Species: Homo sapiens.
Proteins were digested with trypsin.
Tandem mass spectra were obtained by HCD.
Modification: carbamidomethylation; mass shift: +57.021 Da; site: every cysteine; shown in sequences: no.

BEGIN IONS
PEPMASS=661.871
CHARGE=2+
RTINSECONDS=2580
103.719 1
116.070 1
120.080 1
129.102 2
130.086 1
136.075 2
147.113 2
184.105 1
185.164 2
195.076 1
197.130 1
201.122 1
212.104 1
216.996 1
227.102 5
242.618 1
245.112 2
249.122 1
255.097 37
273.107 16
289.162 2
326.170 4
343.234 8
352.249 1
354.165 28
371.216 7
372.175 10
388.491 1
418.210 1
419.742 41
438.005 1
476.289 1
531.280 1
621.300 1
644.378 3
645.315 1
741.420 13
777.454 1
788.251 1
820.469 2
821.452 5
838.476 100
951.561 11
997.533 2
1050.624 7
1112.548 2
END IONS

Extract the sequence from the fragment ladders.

Converting the precursor at m/z 661.871 (2+) to neutral mass gives 1321.727 Da.

y ions: C-terminus first, starting mass water plus a proton (19.018):
y2 289.162: +270.144 = possibly N + R (order not shown)
y3 418.210: +129.048 = E
y4 531.280: +113.070 = L/I
y5 644.378: +113.098 = L/I
y6 741.420: +97.042 = P
y7 838.476: +97.056 = P
y8 951.561: +113.085 = L/I
y9 1050.624: +99.063 = V
From the end of the y ladder to the whole peptide (MH+): 272.11 = an unassigned stretch

b ions, from the N-terminus, starting at a proton (1.007):
b ion 273.107: +272.100 = an unassigned stretch
b ion 372.175: +99.068 = V

What the steps support is (272.100 Da)VLPPLLE(270.144 Da); they leave the rest open. Any L could be I.

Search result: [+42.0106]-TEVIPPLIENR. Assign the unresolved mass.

272.100: [+42.0106]-TE, 272.101 by calculation
270.144: NR, 270.144 by calculation
Total: 1321.724 Da calculated, 1321.727 Da from the precursor.

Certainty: firm
Ion assignments:
289.162,y2 +NR
418.210,y3 +E
531.280,y4 +I
644.378,y5 +L
741.420,y6 +P
371.216,y6^2+
838.476,y7 +P
419.742,y7^2+
951.561,y8 +I
476.289,y8^2+
1050.624,y9 +V
273.107,b2 +[+42.0106]-TE
372.175,b3 +V
820.469,y7-H2O
821.452,y7-NH3
255.097,b2-H2O
354.165,b3-H2O
116.070,a1
245.112,a2